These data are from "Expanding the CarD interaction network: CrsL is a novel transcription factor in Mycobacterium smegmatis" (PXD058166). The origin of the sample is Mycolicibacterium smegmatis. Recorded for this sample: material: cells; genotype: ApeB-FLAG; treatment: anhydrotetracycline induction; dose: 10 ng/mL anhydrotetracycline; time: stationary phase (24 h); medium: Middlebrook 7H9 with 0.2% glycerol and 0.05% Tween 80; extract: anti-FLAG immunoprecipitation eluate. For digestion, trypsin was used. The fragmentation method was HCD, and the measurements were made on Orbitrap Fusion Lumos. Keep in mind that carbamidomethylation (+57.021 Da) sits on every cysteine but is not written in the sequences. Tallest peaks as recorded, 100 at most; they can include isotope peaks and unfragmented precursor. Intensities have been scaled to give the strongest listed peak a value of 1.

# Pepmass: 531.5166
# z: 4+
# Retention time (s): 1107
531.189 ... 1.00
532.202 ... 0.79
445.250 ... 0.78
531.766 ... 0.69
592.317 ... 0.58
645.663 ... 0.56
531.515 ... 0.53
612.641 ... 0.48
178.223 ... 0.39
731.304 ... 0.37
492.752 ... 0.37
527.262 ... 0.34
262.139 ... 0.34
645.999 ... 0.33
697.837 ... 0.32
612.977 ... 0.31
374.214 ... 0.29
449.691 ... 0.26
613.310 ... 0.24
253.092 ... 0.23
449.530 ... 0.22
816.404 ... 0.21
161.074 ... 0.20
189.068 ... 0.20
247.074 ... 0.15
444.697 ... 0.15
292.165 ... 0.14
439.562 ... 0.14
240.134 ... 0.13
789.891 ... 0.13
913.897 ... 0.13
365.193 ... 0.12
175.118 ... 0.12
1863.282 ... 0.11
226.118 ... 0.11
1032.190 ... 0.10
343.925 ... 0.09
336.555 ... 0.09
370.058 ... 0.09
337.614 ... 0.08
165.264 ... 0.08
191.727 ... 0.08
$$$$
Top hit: GMVEKPRPEDAPSHFAAAGR (99%)
Modified residues: none; Error: -0.2 ppm; Bond coverage: 10 of 19; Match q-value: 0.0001; Taxon: Mycolicibacterium smegmatis
Fragment assignments: 161.07 -> a2, 175.12 -> y1, 189.07 -> b2, 365.19 -> y7(2+), 374.21 -> y4, 445.25 -> y5, 492.75 -> y10(2+), 527.26 -> parent-NH3(4+), 531.52 -> parent(4+), 531.77 -> parent(4+) 13C, 592.32 -> y6, 612.64 -> y17(3+), 612.98 -> y17(3+) 13C, 613.31 -> y17(3+) 13C2, 645.66 -> y18(3+), 646.00 -> y18(3+) 13C, 697.84 -> b13(2+), 789.89 -> y15(2+), 816.40 -> y8